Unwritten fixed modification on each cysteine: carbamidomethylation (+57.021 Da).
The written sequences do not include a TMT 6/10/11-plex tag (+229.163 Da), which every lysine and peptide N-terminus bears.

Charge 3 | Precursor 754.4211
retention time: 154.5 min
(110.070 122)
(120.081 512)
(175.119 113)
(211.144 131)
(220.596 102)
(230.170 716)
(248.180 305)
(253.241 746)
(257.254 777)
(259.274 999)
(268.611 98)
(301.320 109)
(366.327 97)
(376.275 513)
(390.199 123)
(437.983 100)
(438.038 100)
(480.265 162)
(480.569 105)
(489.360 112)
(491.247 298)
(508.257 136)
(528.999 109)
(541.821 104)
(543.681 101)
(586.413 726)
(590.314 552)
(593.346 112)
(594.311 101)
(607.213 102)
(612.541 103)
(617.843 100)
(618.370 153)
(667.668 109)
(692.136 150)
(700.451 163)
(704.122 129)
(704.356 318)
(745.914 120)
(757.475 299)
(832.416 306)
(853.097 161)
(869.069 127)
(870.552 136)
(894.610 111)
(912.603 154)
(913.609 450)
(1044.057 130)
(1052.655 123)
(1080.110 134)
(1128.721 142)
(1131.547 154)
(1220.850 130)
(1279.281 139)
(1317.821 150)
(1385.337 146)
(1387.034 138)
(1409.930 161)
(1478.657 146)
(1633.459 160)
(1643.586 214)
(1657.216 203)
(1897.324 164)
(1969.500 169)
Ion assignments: 120.081 -> imm. F, 230.170 -> whole tag, 376.275 -> y1, 390.199 -> b1, 489.360 -> y2, 491.247 -> b2, 586.413 -> y3, 590.314 -> b3, 700.451 -> y4, 704.356 -> b4, 757.475 -> y5, 832.416 -> b5, 870.552 -> y6, 1131.547 -> b8
First choice: CTVNQNANFLIGNPLK (0.99)
PTMs: only the fixed ones; Elemental formula: C94[13C]8H167N25[15N]2O28S; Theoretical neutral mass: 2260.2404 Da; Precursor error: +0.5 ppm; Share of listed intensity explained: 35%; Bond coverage: 12 of 15

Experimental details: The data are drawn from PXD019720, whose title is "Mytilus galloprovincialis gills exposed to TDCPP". The sample under study is from Mytilus galloprovincialis. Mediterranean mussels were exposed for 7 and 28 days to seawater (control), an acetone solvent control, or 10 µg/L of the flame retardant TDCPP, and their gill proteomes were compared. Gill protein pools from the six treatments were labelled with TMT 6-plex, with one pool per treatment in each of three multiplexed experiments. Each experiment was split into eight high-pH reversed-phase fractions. Recorded for this sample: run type: fraction series; material: gills; mixed conditions: control, solvent control (acetone) and TDCPP 10 µg/L at 7 and 28 days; extract: high pH reversed-phase peptide fraction; fraction: fraction 8. enzyme=trypsin. Instrument: LTQ Orbitrap Elite.